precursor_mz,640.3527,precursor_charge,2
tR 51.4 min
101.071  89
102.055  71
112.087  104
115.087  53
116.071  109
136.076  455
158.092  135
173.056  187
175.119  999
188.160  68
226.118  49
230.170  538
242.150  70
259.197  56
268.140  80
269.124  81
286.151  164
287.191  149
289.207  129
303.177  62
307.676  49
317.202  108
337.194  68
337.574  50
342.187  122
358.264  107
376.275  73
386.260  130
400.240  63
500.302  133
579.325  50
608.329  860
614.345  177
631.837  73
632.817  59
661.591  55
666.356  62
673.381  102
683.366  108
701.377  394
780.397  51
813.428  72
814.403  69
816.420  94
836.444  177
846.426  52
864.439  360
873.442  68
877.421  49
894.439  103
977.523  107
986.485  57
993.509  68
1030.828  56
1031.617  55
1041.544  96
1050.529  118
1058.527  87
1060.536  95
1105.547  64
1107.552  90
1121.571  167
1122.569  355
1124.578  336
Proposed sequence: (tmt)-GVNNSYIQR - 99%
PTMs: a TMT 6/10/11-plex tag on the N-terminus
Formula: C52[13C]4H91N16[15N]O17
Calculated mass: 1278.6883 Da
Mass error: +2.0 ppm
Share of listed intensity explained: 55%
Bond coverage: 8 of 8
Protein: cGMP-specific 3',5'-cyclic phosphodiesterase (Pde5a, Q8CG03)
Position in protein: 649-657
Protein's organism: Mus musculus
Measured neutral mass: 1278.691 Da
Residues the ladder does not order: none
Marked peaks:
ion	m/z
y1	175.119
intact tag	230.170
Y immonium	136.076
b5	701.377
b6	864.439
b4	614.345
a6	836.444
y2-NH3	286.151
b1	287.191
y1-NH3	158.092
b3	500.302
b2	386.260
b5-H2O	683.366
a2	358.264
b7	977.523
R-NH3 immonium	112.087
y7	894.439
a5	673.381
Q immonium	101.071
parent-NH3++	631.837
int(IQ)	242.150
y8	993.509
y5	666.356
y2	303.177
a1	259.197
b6-H2O	846.426
y6	780.397
y4	579.325
y7-NH3	877.421

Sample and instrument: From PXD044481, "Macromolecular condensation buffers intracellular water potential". The sample is from Mus musculus. The sample: material: primary lung fibroblasts; tmt channels: control, hypoosmotic, hyperosmotic, low temperature, high temperature (duplicates) mixed in one run. Digest: trypsin. Peptides were fragmented with HCD and the spectra were recorded on Q Exactive.